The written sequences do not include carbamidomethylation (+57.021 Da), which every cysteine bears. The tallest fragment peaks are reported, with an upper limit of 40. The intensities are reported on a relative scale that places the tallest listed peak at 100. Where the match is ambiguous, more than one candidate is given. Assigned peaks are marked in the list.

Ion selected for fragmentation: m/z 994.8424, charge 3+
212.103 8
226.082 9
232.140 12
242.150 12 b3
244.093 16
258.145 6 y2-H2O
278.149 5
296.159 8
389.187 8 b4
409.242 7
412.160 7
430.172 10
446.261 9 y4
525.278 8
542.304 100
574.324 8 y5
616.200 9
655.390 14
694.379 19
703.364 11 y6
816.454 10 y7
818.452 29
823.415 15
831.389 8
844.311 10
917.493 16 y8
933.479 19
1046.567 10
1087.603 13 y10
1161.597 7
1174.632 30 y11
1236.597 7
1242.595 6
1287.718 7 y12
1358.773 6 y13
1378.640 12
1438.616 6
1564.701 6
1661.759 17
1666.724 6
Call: AGLM[Oxidation]ANDLITHLDNEAISGLTLEQAVEK
Match confidence: 0.90
Monoisotopic mass: 2981.5016 Da
Cleavages seen: 11 of 27
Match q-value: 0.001

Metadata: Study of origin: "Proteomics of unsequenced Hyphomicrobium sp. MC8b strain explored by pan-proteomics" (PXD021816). The material is from Hyphomicrobium sp. MC8b. Cell pellets lysed in LDS buffer with bead beating; short SDS-PAGE, single gel band in-gel trypsin digestion; nanoLC C18 90-min gradient on Q Exactive HF, Top20 data-dependent HCD, label-free quantification. Protease for the digest: trypsin. The instrument in this experiment was Q Exactive HF.